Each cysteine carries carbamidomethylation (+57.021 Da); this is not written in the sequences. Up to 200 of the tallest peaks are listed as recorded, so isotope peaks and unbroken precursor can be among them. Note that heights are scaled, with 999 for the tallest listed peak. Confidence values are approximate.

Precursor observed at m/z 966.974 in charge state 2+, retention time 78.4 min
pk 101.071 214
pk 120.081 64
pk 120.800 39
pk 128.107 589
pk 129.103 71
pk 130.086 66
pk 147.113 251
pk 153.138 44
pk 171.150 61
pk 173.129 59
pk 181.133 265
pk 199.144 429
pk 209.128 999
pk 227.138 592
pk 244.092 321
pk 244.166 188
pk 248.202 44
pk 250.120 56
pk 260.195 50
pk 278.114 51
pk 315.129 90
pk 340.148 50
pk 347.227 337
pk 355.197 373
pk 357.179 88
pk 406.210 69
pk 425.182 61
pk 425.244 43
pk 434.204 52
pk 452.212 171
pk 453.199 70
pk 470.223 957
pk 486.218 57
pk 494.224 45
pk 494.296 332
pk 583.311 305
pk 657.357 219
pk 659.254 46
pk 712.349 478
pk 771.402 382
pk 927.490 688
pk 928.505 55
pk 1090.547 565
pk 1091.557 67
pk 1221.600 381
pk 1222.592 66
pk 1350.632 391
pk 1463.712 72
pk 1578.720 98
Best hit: (+42.01)-IAQDLEMYGVNYFSIK (confidence 80%) or none of these (confidence 20%)
Explained peaks: 101.071 (imm(Q)), 120.081 (imm(F)), 128.107 (a1), 129.103 (y1-H2O), 130.086 (y1-NH3), 147.113 (y1), 199.144 (a2), 209.128 (b2-H2O), 227.138 (b2), 244.092 (internal QD), 250.120 (internal NY-CO), 260.195 (y2), 278.114 (internal NY), 315.129 (internal AQD), 347.227 (y3), 355.197 (b3), 357.179 (internal QDL), 425.182 (internal NYF), 434.204 (internal YGVN), 452.212 (b4-H2O), 453.199 (b4-NH3), 470.223 (b4), 486.218 (internal QDLE), 494.296 (y4), 583.311 (b5), 657.357 (y5), 712.349 (b6), 771.402 (y6), 927.490 (y8), 1090.547 (y9), 1091.557 (y9 13C), 1221.600 (y10), 1350.632 (y11), 1463.712 (y12)

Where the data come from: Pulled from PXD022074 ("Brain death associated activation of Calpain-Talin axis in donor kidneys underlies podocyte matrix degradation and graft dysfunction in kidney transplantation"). The sample is from Homo sapiens. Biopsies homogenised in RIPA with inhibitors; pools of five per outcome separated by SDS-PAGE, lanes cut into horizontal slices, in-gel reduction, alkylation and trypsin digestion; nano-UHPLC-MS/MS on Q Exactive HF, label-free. The sample: run type: fraction series; material: kidney cortex biopsy, pooled; fraction: gel slice 10. The peptides result from digestion with trypsin. Which instrument? Q Exactive HF.